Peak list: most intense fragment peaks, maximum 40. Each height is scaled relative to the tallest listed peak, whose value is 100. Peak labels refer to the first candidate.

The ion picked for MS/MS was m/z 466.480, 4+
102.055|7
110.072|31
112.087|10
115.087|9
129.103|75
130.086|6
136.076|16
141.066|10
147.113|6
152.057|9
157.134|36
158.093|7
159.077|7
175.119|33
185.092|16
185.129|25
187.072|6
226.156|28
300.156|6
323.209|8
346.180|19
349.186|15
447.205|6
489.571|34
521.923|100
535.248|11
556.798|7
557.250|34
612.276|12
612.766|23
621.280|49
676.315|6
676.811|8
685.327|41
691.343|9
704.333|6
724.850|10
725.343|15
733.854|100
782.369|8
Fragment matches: y1 +R 175.119, y3 +SS 349.186, y5 +GE 535.248, y6 +R 691.343, y6++ 346.180, y8++ +SD 447.205, y10++ +GY 557.250, y11++ +Q 621.280, y12++ +K 685.327, y13++ +P 733.854, y13+++ 489.571, y14+++ +P 521.923, b2 +IA 185.129, b3 +D 300.156, y1-NH3 158.093, y11-H2O++ 612.276, y11-NH3++ 612.766, y12-NH3++ 676.811, y13-H2O++ 724.850, y13-NH3++ 725.343, a2 157.134, AD-CO internal 159.077, AD internal 187.072, PK internal 226.156, PPK internal 323.209, imm(E) 102.055, imm(R-NH3) 112.087, imm(Y) 136.076
First choice: IADPPKQGYSDRGESSR
Confidence: 99%
Chemical formula: C77H123N25O29
Intensity explained: 78%
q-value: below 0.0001
Protein: Translation initiation factor 4B (NCU00457, Q7RXY7)
Taxon: Neurospora crassa
Precursor neutral mass: 1861.891 Da
Residues whose order the peaks leave open: I1-A2, G8-Y9, S10-D11, G13-E14

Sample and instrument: Species: Neurospora crassa. Conditions of this sample: strain: FGSC 2489; genotype: wild type; medium: Vogel's salts, pre-grown on 2% sucrose; treatment: D-galacturonic acid + L-rhamnose; dose: 1 mM each; time: 2 minute. Digestion was done with trypsin. Data acquired on Q Exactive.